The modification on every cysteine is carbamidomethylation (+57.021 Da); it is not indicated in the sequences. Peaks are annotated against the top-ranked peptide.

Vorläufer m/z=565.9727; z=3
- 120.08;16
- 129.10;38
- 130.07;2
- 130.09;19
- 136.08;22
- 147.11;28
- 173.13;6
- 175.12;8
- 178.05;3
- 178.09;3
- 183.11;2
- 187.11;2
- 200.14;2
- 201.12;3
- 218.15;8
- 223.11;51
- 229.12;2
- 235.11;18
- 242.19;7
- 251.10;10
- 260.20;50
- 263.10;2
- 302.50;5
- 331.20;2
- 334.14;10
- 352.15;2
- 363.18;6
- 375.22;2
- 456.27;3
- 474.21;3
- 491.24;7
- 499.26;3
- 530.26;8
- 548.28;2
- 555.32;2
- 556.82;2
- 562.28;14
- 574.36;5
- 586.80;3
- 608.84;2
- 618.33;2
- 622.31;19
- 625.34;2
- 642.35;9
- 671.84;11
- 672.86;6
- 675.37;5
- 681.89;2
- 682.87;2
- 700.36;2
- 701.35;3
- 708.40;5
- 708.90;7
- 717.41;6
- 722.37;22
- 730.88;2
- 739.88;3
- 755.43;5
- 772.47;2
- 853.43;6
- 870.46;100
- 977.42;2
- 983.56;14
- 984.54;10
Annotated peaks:
147.11 y1
218.15 y2
625.34 y11²⁺
681.89 y12²⁺
717.41 y13²⁺
263.10 b2
334.14 b3
739.88 b13²⁺
129.10 y1-H2O
130.09 y1-NH3
200.14 y2-H2O
201.12 y2-NH3
708.40 y13-H2O²⁺
708.90 y13-NH3²⁺
870.46 b8-H2O
730.88 b13-H2O²⁺
235.11 a2
120.08 imm. F
Peptide matches:
1. DFALLSLQVPLKDAK plus a calcium ion in place of two protons (+37.947 Da), site not determined (30%)

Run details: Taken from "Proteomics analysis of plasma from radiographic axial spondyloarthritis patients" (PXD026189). Sample: Homo sapiens. Sample details: material: depleted plasma; time: baseline; treatment: none (pre-treatment); clinical group: axial spondyloarthritis, non-responder. The digestion used trypsin. Acquired on Q Exactive HF.